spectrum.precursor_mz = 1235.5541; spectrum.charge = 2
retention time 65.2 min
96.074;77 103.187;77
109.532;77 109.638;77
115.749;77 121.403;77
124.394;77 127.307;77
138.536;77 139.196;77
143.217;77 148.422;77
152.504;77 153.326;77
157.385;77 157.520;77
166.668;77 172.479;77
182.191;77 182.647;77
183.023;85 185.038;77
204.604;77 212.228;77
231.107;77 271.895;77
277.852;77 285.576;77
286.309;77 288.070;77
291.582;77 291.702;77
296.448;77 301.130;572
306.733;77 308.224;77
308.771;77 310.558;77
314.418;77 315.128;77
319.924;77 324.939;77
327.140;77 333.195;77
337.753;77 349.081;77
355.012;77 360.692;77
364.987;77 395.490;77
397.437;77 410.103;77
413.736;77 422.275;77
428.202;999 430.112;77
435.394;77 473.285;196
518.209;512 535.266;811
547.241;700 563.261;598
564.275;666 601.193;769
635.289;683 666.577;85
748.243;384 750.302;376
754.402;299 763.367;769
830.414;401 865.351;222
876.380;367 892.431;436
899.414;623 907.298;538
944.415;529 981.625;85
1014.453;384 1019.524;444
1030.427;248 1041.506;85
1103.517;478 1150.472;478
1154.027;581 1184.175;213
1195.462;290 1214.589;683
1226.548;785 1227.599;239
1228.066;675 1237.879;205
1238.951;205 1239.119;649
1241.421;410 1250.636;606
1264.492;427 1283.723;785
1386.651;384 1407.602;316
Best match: YHYVAQGMLTIDNVDDAEEMR
Confidence: 90%
Not ruled out: none found
Calculated mass: 2469.0941 Da
Error: -0.2 ppm
Bonds covered: 7 of 20
Precursor neutral mass: 2469.094 Da
Stretches of unproven order: Y3-V4, A5-L9, T10-V14, A17-R21
Peaks accounted for: 635.289 (y5), 750.302 (y6), 865.351 (y7), 1407.602 (y12), 1154.027 (y20++), 301.130 (b2), 563.261 (b4), 535.266 (a4), 1226.548 (parent-H2O++)

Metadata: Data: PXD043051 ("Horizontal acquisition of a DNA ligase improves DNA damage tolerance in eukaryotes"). Species: Adineta vaga. Sample details: material: whole animal soluble protein extract. Cleaved with trypsin. The data come from timsTOF Pro.